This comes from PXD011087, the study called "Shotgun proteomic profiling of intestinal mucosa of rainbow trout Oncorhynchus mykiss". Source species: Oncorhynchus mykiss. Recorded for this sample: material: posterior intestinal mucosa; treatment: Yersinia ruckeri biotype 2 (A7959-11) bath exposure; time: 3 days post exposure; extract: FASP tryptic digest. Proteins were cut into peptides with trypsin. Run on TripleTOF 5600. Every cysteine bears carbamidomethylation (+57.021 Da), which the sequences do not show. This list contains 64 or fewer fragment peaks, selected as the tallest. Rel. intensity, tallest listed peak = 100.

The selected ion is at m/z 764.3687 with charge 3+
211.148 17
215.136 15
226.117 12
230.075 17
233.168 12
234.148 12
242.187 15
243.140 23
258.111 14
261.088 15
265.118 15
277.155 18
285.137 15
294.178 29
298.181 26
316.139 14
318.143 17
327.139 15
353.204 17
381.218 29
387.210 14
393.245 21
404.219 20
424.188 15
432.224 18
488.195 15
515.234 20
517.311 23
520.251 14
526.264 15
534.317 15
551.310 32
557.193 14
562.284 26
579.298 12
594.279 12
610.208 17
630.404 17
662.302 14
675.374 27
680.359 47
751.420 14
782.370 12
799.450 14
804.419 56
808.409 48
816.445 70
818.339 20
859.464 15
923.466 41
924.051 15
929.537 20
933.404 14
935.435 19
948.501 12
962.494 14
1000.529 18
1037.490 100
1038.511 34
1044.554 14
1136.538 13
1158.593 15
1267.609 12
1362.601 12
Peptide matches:
  GYPISTYIEMVNDGAESAVFK [0.99]
Theoretical neutral mass: 2290.0828 Da
Matched intensity: 28%
Bonds covered: 10 of 20
Measured neutral mass: 2290.084 Da
Peak identities: 277.155: y2-NH3, 294.178: y2, 318.143: b3, 393.245: y3, 551.310: y5, 562.284: int(PISTY), 680.359: y6, 782.370: b7, 808.409: y8, 1037.490: y10, 1136.538: y11, 1267.609: y12